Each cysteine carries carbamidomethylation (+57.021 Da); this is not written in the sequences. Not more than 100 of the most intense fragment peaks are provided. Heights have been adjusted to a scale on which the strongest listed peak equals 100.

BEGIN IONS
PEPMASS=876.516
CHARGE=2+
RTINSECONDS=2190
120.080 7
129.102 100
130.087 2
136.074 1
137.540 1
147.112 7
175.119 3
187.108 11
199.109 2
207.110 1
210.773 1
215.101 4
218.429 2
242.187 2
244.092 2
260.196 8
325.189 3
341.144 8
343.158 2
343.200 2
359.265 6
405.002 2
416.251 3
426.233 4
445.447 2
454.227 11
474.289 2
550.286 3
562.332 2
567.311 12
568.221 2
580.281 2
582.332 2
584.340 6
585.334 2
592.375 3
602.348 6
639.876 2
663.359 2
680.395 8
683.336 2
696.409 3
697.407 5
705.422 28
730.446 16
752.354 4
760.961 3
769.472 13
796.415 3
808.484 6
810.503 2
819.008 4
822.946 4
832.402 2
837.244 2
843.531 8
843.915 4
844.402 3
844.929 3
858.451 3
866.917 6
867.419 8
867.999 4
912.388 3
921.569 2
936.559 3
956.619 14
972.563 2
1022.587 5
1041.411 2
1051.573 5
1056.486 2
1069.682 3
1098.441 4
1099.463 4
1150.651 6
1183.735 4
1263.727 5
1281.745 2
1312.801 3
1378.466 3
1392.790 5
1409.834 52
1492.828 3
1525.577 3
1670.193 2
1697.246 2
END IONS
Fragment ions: 147.112 = y1 +K; 260.196 = y2 +L; 359.265 = y3 +V; 474.289 = y4 +D; 602.348 = y5 +Q; 730.446 = y6 +K; 843.531 = y7 +I; 956.619 = y8 +L; 1069.682 = y9 +I; 1183.735 = y10 +N; 592.375 = y10^2; 1312.801 = y11 +E; 1409.834 = y12 +P; 705.422 = y12^2; 769.472 = y13^2 +K; 819.008 = y14^2 +V; 215.101 = b2 +DV; 343.200 = b3 +K; 683.336 = b6 +PEN; 796.415 = b7 +I; 1022.587 = b9 +LI; 639.876 = b11^2 +KQ; 1492.828 = b13 +DV; 129.102 = y1-H2O; 130.087 = y1-NH3; 242.187 = y2-H2O; 584.340 = y5-H2O; 585.334 = y5-NH3; 1392.790 = y12-NH3; 696.409 = y12-H2O^2; 760.961 = y13-NH3^2; 810.503 = y14-NH3^2; 325.189 = b3-H2O; 187.108 = a2; 867.999 = parent-NH3^2; 244.092 = internal-EN; 341.144 = internal-PEN; 343.158 = internal-QDV; 454.227 = internal-PENI; 567.311 = internal-PENIL; 680.395 = internal-PENILI
Match: DVKPENILIKQDVLK
Match probability: 99%
Also possible: nothing close
Modifications: none
Formula: C79H138N20O24
Theoretical neutral mass: 1751.0193 Da
Residues the ladder does not order: none

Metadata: Sample conditions: run type: standard. Ion dissociation was performed by HCD. No biological sample was used; the peptides were synthesised.